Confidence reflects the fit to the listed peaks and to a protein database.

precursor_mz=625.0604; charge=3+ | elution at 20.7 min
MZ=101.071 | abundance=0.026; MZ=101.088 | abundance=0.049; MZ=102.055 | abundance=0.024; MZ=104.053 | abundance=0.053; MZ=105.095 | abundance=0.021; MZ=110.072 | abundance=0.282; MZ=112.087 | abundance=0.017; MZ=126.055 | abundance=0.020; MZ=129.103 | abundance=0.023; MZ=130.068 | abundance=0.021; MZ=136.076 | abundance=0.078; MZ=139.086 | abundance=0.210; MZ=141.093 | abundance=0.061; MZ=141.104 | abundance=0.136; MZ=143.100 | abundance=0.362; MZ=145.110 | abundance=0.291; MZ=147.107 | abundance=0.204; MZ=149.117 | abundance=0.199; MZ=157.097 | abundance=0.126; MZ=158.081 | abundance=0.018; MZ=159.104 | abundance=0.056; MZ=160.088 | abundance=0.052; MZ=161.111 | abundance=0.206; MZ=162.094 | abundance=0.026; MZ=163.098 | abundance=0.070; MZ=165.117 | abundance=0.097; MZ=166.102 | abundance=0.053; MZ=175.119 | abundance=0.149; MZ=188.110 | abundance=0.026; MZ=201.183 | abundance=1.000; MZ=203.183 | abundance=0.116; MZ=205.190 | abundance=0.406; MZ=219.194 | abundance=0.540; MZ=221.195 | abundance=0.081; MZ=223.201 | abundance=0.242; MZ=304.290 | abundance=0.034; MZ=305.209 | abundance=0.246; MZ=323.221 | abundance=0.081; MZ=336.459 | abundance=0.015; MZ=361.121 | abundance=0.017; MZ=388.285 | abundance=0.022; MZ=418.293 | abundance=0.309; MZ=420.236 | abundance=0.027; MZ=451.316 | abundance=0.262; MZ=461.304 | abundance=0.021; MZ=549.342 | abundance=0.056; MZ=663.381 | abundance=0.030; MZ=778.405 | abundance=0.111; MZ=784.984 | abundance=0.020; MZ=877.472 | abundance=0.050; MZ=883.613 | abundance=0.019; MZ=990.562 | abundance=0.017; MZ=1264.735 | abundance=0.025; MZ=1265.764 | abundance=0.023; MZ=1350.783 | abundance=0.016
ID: [+304.2054]-IMNDVIK[+304.2054]K[+304.2054] 90%
Mass error: -2.2 ppm; Share of listed intensity explained: 17%; Bonds covered: 7 of 7; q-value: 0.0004; Precursor neutral mass: 1872.159 Da
Ions assigned:
immonium M	104.053
whole tag	305.209
b1	418.293
y1	451.316
b2	549.342
b3	663.381
b4	778.405
b5	877.472
y2	883.613
b6	990.562

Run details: The material is from Acanthochromis polyacanthus. Experimental condition: material: whole brain; time: juvenile, 5 weeks old; extract: protein, tryptic peptides, SCX fractionated; mixed channels: control and elevated CO2 (short-term, long-term, inter-generational) for sensitive and tolerant parental phenotypes. The proteins had been digested by trypsin. Mass spectrometer used: Q Exactive HF.